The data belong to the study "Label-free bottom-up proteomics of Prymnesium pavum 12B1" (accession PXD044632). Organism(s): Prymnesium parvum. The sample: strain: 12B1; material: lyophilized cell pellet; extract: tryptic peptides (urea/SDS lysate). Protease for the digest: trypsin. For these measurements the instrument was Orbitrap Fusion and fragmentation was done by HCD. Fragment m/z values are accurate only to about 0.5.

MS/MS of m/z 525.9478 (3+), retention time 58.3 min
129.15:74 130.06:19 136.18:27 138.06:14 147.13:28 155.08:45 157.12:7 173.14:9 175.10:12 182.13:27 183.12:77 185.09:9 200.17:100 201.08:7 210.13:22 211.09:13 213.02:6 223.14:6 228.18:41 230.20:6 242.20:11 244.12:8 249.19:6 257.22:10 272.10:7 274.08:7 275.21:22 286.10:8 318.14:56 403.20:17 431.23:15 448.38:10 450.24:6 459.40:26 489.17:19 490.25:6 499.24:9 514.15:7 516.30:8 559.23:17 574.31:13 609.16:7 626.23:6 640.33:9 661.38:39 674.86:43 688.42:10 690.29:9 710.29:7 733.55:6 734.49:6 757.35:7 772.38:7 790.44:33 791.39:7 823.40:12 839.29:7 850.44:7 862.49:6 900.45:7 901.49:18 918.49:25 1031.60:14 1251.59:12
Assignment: EAASLVSLM(ox)P(ox)GAKAAK, 85%
Modifications: oxidation on M9 and oxidation on P10 | Error: -7.7 ppm | Bond coverage: 5 of 15 | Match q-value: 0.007 | Source protein: superoxide dismutase (AB1Y20_003092, A0AB34JCU8) | Position in protein: 123-138 | Order taken from the database: E1-A2, S4-L8, M9-P10, G11-A15
Annotated peaks:
200.17: y2-H2O
183.12: b2-H2O
129.15: y1-H2O
147.13: y1
918.49: y9 or b9
901.49: y9-NH3
403.20: y8++
1031.60: b10
688.42: y14++
640.33: b7-H2O or y7-H2O
173.14: a2
516.30: b10++
244.12: a3
900.45: b9-H2O
272.10: b3